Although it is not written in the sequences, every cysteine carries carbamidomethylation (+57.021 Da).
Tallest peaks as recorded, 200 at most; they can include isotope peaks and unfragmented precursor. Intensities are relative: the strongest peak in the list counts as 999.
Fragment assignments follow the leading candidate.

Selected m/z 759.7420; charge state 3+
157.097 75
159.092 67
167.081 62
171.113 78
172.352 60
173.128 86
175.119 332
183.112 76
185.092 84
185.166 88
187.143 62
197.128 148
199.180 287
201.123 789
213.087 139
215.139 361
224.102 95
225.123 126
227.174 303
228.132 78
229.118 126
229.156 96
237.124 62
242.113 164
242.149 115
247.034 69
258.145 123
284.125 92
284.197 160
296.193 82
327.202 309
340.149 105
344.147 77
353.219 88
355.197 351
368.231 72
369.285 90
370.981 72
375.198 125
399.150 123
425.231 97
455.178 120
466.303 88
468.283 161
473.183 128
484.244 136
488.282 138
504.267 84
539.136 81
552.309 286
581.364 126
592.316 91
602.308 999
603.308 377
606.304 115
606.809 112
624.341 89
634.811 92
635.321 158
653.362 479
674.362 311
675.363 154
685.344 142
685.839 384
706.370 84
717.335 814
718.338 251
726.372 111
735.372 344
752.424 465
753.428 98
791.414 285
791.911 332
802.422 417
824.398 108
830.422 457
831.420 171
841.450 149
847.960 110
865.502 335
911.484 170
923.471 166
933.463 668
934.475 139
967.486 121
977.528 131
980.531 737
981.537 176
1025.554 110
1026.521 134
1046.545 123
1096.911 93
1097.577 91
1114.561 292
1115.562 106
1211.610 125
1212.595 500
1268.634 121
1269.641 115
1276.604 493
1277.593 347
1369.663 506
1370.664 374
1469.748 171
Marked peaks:
* 175.119 = y1 +R
* 602.308 = y5
* 717.335 = y6 +N[Deamidated]
* 830.422 = y7 +L
* 967.486 = y8 +H
* 484.244 = y8^2
* 1114.561 = y9 +F
* 1211.610 = y10 +P
* 606.304 = y10^2
* 1268.634 = y11 +G
* 634.811 = y11^2
* 1369.663 = y12 +T
* 685.344 = y12^2
* 791.414 = y14^2 +LV
* 847.960 = y15^2 +L
* 229.118 = b2 +DL
* 368.231 = y3-NH3
* 726.372 = y13-NH3^2
* 201.123 = a2
* 224.102 = internal-PSG-H2O
* 242.113 = internal-PSG
* 258.145 = internal-SGL
* 284.197 = internal-GLL
* 355.197 = internal-LPSG
* 468.283 = internal-PSGLL
* 581.364 = internal-PSGLLL
* 603.308 = y5+i
* 606.809 = y10^2+i
* 718.338 = y6+i
* 791.911 = y14^2+i
* 831.420 = y7+i
* 1115.562 = y9+i
* 1269.641 = y11+i
* 1370.664 = y12+i
Proposed sequence: DLPSGLLLVTGPFHLN[Deamidated]GCPLR
Assignment confidence: confident
Elemental formula: C103H165N27O29S
Explained intensity: 41%

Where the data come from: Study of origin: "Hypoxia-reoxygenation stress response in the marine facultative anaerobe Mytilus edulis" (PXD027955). Sample source (organism): Mytilus edulis. Sample conditions: material: digestive gland mitochondria; extract: phosphoprotein enrichment; treatment: normoxic control. Proteins were digested with trypsin. Source instrument: Q Exactive.